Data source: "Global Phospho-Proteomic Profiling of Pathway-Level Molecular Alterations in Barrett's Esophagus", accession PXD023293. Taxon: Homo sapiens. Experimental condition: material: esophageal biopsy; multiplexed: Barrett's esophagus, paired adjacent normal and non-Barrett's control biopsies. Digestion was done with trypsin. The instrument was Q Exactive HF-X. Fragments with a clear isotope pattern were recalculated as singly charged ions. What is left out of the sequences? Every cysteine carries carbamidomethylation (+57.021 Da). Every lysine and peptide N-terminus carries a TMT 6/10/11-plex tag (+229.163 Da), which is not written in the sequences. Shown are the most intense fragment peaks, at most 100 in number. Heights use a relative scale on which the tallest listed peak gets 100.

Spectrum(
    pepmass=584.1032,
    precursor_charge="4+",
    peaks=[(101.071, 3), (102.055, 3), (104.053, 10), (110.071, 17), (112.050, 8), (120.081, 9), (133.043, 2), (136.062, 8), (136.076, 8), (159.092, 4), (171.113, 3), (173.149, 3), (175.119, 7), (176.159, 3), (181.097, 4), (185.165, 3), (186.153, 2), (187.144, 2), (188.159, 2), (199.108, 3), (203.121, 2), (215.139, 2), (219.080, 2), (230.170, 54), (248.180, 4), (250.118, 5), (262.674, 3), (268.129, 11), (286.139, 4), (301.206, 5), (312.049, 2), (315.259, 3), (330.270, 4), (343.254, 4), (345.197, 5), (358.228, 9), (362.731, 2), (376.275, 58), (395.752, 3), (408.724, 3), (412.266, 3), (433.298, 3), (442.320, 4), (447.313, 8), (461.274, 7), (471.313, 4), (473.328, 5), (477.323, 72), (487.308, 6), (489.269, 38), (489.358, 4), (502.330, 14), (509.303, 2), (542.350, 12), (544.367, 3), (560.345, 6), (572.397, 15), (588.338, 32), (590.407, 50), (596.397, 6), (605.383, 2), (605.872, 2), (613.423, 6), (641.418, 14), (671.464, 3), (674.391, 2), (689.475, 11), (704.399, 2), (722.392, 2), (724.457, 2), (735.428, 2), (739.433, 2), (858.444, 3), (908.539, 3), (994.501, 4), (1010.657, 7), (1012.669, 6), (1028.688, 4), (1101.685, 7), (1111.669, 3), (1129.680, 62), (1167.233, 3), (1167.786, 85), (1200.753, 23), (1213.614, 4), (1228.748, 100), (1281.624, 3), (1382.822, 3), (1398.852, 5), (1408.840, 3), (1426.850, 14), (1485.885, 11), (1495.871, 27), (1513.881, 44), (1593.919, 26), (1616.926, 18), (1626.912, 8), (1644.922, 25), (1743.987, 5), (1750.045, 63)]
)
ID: AGMVPSKVPTSMVLTK
ID confidence: 0.99
Modified residues: only the fixed ones
Chemical formula: C96[13C]12H188N21[15N]3O27S2
Monoisotopic mass: 2332.3831 Da
Error: +0.3 ppm
Explained intensity: 66%
Bond coverage: 12 of 15
Neutral mass: 2332.384 Da
Order taken from the database: P5-K7, P9-T10
Ion assignments: 376.275: y(1) | 477.323: y(2) | 590.407: y(3) | 689.475: y(4) | 301.206: b(1) | 358.228: b(2) | 489.269: b(3) | 588.338: b(4) | 1129.680: b(7) | 1228.748: b(8) | 1426.850: b(10) | 1513.881: b(11) | 1644.922: b(12) | 1743.987: b(13) | 572.397: y(3)-H2O | 671.464: y(4)-H2O | 1111.669: b(7)-H2O | 605.872: b(8)-H2O++ | 1408.840: b(10)-H2O | 1495.871: b(11)-H2O | 1626.912: b(12)-H2O | 461.274: a(3) | 560.345: a(4) | 1101.685: a(7) | 1200.753: a(8) | 1398.852: a(10) | 1485.885: a(11) | 1616.926: a(12) | 171.113: int. PT-CO | 181.097: int. PT-H2O | 187.144: int. LT-CO | 199.108: int. PT | 215.139: int. LT | 219.080: int. SM | 268.129: int. PTS-H2O | 286.139: int. PTS | 542.350: int. PSK | 544.367: int. SKV | 641.418: int. VPSK | 104.053: imm(M) | 230.170: tag ion